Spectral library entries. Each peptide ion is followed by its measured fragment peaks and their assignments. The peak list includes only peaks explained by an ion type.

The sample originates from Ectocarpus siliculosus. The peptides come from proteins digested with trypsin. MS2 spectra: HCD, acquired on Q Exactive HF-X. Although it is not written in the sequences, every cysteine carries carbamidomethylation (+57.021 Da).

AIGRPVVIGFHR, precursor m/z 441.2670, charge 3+
569.336	100% (y10^2)
516.269	79% (y4)
175.119	74% (y1)
157.134	68% (a2)
693.440	53% (b7)
120.081	37% (immonium F)
629.350	34% (y5)
594.374	30% (b6)
665.444	22% (a7)
625.875	21% (y11^2)
459.249	17% (y3)
110.071	13% (immonium H)
315.179	11% (y5^2)
924.537	11% (y8)
566.378	10% (a6)
185.129	9% (b2)
297.691	9% (b6^2)
312.178	9% (y2)
112.088	8% (immonium R-NH3)
ID confidence: 0.99

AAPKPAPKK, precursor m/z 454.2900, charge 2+
129.103	100% (y1-H2O)
540.352	61% (y5)
383.254	47% (y7^2)
147.113	39% (y1)
115.087	36% (a2)
143.082	26% (b2)
70.066	26% (immonium P)
372.262	21% (y3)
84.082	21% (immonium K-NH3)
130.087	20% (y1-NH3)
394.246	15% (internal-APKP)
765.502	12% (y7)
418.772	10% (y8^2)
619.396	7% (internal-PKPAPK)
334.727	4% (y6^2)
275.208	4% (y2)
101.108	4% (immonium K)
536.320	4% (b6)
297.193	4% (internal-APK)
354.252	3% (y3-H2O)
445.285	3% (parent-H2O^2)
240.136	2% (b3)
668.450	2% (y6)
761.474	2% (b8)
443.300	2% (y4)
491.296	2% (internal-PKPAP)
ID confidence: 0.99

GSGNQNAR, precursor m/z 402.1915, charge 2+
175.120	100% (y1)
145.061	5% (b2)
158.093	5% (y1-NH3)
360.198	5% (y3)
488.257	5% (y4)
112.087	4% (immonium R-NH3)
117.066	3% (a2)
84.045	2% (immonium Q-NH3)
602.296	2% (y5)
246.155	2% (y2)
101.071	2% (immonium Q)
60.045	2% (immonium S)
659.312	2% (y6)
127.051	2% (b2-H2O)
ID confidence: 0.99

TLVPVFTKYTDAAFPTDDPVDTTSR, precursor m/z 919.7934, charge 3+
1203.553	100% (y11)
215.139	74% (b2)
775.396	67% (y7)
602.279	45% (y11^2)
890.426	20% (y8)
1106.498	19% (y10)
1005.453	16% (y9)
429.162	16% (internal-PTDD)
1222.591	16% (y22^2)
464.248	16% (y4)
314.208	15% (b3)
675.813	13% (y12^2)
1350.626	11% (y12)
1185.540	9% (y11-H2O)
197.129	9% (b2-H2O)
579.274	7% (y5)
199.108	7% (internal-PT)
1407.759	7% (b13)
573.340	6% (internal-PVFTK)
1554.820	6% (b14)
344.198	5% (internal-PVF)
1421.658	5% (y13)
314.137	5% (internal-PTD)
736.409	5% (internal-PVFTKY)
1492.702	5% (y14)
445.246	4% (internal-PVFT)
624.336	4% (b11-H2O^2)
388.202	4% (y7^2)
1871.832	3% (y17)
1607.716	3% (y15)
1214.078	3% (y22-NH3^2)
593.274	3% (y11-H2O^2)
1708.760	3% (y16)
678.342	3% (y6)
872.414	2% (y8-H2O)
363.200	2% (y3)
1124.519	2% (y20^2)
411.260	2% (b4)
ID confidence: 0.99

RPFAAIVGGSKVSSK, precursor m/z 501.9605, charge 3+
543.307	100% (b5)
656.390	98% (b6)
129.103	95% (y1-H2O)
749.418	70% (y8)
147.113	29% (y1)
848.485	26% (y9)
424.748	25% (y9^2)
375.213	23% (y8^2)
628.397	20% (a6)
130.087	18% (y1-NH3)
120.081	17% (immonium F)
234.146	14% (y2)
692.400	13% (y7)
472.271	9% (b4)
731.407	9% (y8-H2O)
420.246	8% (y4)
272.158	8% (b5^2)
321.179	6% (y3)
216.135	6% (y2-H2O)
328.700	5% (b6^2)
346.702	5% (y7^2)
ID confidence: 0.99